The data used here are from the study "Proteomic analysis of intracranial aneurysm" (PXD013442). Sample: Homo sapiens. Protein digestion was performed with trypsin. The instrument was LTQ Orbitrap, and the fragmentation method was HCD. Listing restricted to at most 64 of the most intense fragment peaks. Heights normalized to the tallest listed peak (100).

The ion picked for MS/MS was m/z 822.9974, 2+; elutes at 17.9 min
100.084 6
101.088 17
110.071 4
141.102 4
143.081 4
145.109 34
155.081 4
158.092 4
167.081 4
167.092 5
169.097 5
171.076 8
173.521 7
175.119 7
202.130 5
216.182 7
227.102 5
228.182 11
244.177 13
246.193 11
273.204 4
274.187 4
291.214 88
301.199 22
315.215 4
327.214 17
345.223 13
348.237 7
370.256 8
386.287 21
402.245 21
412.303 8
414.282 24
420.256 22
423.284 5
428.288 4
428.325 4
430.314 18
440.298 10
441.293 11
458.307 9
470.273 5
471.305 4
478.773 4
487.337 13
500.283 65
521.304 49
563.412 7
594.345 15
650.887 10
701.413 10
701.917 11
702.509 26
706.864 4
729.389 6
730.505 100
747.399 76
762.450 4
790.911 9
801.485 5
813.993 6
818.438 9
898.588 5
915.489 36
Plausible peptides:
1. [+144.1021]-VTIK[+144.1021]PAPETEK[+144.1021] | 99%
Molecular formula: C66[13C]9H129N16[15N]3O21; Theoretical neutral mass: 1643.9823 Da; Mass error: -1.3 ppm; Backbone bonds with an ion: 9 of 10; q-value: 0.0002; Species: Homo sapiens; Residues the ladder does not order: P7-E8
Peak annotations: {"int(PA-CO)": 141.102, "whole tag": 145.109, "int(PA)": 169.097, "a1": 216.182, "int(PE)": 227.102, "b1": 244.177, "y1-H2O": 273.204, "y1-NH3": 274.187, "y1": 291.214, "b2-H2O": 327.214, "b2": 345.223, "int(K[+144.1021]P)": 370.256, "int(IK[+144.1021])": 386.287, "y2-H2O": 402.245, "b5^2+": 414.282, "y2": 420.256, "a3": 430.314, "b3-H2O": 440.298, "int(K[+144.1021]PA)": 441.293, "b3": 458.307, "int(TIK[+144.1021])": 487.337, "y3": 521.304, "y8^2+": 594.345, "y9^2+": 650.887, "y10^2+": 701.413, "y10^2+ isotope": 701.917, "a4": 702.509, "y5-H2O": 729.389, "b4": 730.505, "y5": 747.399, "prec-H2O^2+": 813.993, "y6": 818.438, "b6": 898.588, "y7": 915.489}